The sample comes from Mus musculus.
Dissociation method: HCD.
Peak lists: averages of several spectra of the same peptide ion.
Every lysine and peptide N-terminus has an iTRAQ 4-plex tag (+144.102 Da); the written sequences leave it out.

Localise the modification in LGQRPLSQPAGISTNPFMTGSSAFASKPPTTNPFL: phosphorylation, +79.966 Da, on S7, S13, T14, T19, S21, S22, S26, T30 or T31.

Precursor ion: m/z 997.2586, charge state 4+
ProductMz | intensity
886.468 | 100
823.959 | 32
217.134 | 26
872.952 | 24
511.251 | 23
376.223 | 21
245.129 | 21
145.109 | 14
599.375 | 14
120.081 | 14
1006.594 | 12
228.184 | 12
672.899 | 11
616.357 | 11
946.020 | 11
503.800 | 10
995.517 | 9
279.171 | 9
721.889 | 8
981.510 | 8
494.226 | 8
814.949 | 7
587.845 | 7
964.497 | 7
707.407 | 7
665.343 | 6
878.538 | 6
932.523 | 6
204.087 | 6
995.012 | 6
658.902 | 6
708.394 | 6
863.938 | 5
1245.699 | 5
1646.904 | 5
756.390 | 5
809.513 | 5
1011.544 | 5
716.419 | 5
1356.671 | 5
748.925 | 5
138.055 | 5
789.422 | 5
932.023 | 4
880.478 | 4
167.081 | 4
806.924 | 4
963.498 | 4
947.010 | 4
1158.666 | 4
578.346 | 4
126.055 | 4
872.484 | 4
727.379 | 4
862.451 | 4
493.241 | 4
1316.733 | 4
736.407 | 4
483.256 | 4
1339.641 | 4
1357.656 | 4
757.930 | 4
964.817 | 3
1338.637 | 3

The observation of b(11)^2 at 665.343 and b(12)^2 at 721.889 is consistent with S7 and inconsistent with S13. The modification must be on S7, not on T14, to fit b(11)^2 at 665.343 and b(12)^2 at 721.889. What is seen for b(11)^2 at 665.343, b(12)^2 at 721.889 and b(17)^2 at 995.012 fits S7 and does not fit T19. Site: S7. Peptide: LGQRPLS(+79.97)QPAGISTNPFMTGSSAFASKPPTTNPFL.

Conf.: 99%
Labelled peaks:
| m/z | ion |
|---|---|
| 120.081 | imm F |
| 145.109 | tag ion |
| 217.134 | internal-PF-CO |
| 245.129 | internal-PF |
| 279.171 | y(2) |
| 376.223 | y(3) |
| 503.800 | b(8)-H3PO4^2 |
| 511.251 | internal-PPTTN |
| 578.346 | internal-FASK |
| 587.845 | b(10)-H3PO4^2 |
| 599.375 | b(4) |
| 616.357 | b(11)-H3PO4^2 |
| 665.343 | b(11)^2 |
| 672.899 | b(12)-H3PO4^2 |
| 716.419 | b(13)-H3PO4^2 |
| 721.889 | b(12)^2 |
| 756.390 | b(13)-H2O^2 |
| 789.422 | y(7) |
| 806.924 | b(14)-H2O^2 |
| 809.513 | b(6) |
| 823.959 | b(15)-H3PO4^2 |
| 863.938 | b(15)-H2O^2 |
| 872.484 | b(16)-H3PO4^2 |
| 872.952 | b(15)^2 |
| 878.538 | b(7)-H3PO4 |
| 886.468 | y(8) |
| 946.020 | b(17)-H3PO4^2 |
| 995.012 | b(17)^2 |
| 995.517 | b(17)^2 13C |
| 1006.594 | b(8)-H3PO4 |
| 1011.544 | b(18)-H3PO4^2 |
| 1158.666 | y(9) |
| 1245.699 | y(10) |
| 1316.733 | y(11) |
| 1646.904 | b(15)-H3PO4 |